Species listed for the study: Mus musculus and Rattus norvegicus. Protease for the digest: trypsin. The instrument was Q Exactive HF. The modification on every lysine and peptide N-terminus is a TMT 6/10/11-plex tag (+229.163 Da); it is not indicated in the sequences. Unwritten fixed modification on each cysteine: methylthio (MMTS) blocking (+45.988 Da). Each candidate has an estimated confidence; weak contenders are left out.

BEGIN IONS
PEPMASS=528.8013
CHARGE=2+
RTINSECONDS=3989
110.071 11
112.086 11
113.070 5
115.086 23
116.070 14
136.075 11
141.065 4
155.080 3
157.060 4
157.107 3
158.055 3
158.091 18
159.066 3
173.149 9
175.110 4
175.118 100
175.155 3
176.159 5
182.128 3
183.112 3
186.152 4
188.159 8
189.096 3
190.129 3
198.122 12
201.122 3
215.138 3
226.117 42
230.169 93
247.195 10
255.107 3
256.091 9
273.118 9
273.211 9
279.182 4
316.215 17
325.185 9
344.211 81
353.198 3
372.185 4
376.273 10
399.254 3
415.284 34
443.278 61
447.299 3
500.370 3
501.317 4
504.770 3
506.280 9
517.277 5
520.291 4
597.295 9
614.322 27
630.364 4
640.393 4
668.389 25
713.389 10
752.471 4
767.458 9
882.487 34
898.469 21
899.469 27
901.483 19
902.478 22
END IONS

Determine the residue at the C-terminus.
It is arginine (R).

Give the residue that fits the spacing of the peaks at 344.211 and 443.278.
Observed 99.067, residue mass 99.068, matched to valine (V).

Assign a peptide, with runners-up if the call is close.
NVPQVDR
Probability: 99%

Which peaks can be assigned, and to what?
y1 (175.118); y5 (614.322); y6 (713.389); b1 (344.211); b2 (443.278); b4 (668.389); b5 (767.458); b6 (882.487); y1-18 (157.107); y1-17 (158.091); y2-17 (273.118); y3-17 (372.185); y5-17 (597.295); a1 (316.215); a2 (415.284); a4 (640.393); precursor-17(2+) (520.291); int. PQ-28 (198.122); int. PQ (226.117); int. VPQ (325.185); imm R-17 (112.086); intact tag (230.169)